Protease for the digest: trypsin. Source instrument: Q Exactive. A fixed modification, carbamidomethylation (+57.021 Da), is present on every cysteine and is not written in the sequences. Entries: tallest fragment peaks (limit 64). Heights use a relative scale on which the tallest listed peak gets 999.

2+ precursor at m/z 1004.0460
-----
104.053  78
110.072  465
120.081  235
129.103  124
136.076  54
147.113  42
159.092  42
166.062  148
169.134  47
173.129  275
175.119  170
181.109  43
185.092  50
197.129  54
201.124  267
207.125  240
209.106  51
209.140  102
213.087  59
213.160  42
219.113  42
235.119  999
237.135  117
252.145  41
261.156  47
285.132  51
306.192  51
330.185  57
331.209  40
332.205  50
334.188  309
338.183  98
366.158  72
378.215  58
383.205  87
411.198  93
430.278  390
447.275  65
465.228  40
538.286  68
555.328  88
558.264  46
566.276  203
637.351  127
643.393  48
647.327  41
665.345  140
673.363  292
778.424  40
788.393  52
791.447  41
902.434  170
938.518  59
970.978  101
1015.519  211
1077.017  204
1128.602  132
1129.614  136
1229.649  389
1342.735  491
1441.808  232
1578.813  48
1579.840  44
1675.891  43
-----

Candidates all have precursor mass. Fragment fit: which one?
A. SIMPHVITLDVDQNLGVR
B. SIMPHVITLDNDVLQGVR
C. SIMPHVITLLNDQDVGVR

Answer: C
Count the b and y ions that match: 12 for A, 12 for B and 15 for C.

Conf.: probable
Fragment matches: 235.119: internal PH | 1342.735: y12 | 110.072: imm(H) | 430.278: y4 | 1229.649: y11 | 334.188: internal PHV | 673.363: y6 | 173.129: a2 | 201.124: b2 | 207.125: internal PH-CO | 1441.808: y13 | 1015.519: y9 | 566.276: b5 | 175.119: y1 | 902.434: y8 | 665.345: b6 | 1129.614: y10 isotope | 1128.602: y10 | 637.351: a6 | 237.135: internal HV | 209.140: internal HV-CO | 104.053: imm(M) | 366.158: internal MPH | 447.275: internal PHVI | 788.393: y7 | 213.160: internal VI | 465.228: internal MPHV | 778.424: b7 | 331.209: y3